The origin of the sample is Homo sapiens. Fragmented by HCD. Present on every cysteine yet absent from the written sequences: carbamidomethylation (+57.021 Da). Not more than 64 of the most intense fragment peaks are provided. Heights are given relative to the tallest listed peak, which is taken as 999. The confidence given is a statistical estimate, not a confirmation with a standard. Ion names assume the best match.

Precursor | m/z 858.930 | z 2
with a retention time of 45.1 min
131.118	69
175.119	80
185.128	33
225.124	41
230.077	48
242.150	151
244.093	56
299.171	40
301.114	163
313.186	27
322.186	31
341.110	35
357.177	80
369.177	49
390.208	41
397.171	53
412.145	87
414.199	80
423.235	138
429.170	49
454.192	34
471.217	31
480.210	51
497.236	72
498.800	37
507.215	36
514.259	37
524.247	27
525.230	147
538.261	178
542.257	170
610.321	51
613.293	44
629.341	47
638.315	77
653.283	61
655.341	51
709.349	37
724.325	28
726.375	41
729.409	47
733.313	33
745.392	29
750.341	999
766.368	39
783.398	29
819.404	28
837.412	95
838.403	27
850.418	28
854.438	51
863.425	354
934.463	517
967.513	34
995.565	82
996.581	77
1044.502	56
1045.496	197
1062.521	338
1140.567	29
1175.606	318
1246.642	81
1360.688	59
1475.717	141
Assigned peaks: 175.119 [y1], 185.128 [int. AL], 225.124 [b2-NH3], 230.077 [int. DN], 242.150 [b2], 244.093 [int. QD], 299.171 [int. NAL], 301.114 [int. DNA], 313.186 [int. ALQ], 322.186 [y2], 357.177 [b3], 414.199 [int. DNAL], 423.235 [y3], 429.170 [int. QDNA], 454.192 [b4-NH3], 471.217 [b4], 514.259 [a5], 524.247 [b5-H2O], 525.230 [b5-NH3], 538.261 [y4], 542.257 [b5], 638.315 [b6-NH3], 653.283 [y5], 655.341 [b6], 733.313 [y6-NH3], 750.341 [y6], 766.368 [b7-NH3], 783.398 [b7], 837.412 [b8-NH3], 850.418 [precursor-NH3^2], 854.438 [b8], 863.425 [y7], 934.463 [y8], 967.513 [b9], 1044.502 [y9-H2O], 1045.496 [y9-NH3], 1062.521 [y9], 1175.606 [y10], 1246.642 [y11], 1360.688 [y12], 1475.717 [y13]
Match: LQDNALQALPDDTFR
Certainty: very strong
Formula: C74H117N21O26; Calculated mass: 1715.8479 Da; Protein match: Reticulon-4 receptor (RTN4R, Q9BZR6); Position in protein: 161-175; Protein's organism: Homo sapiens; Stretches of unproven order: L1-Q2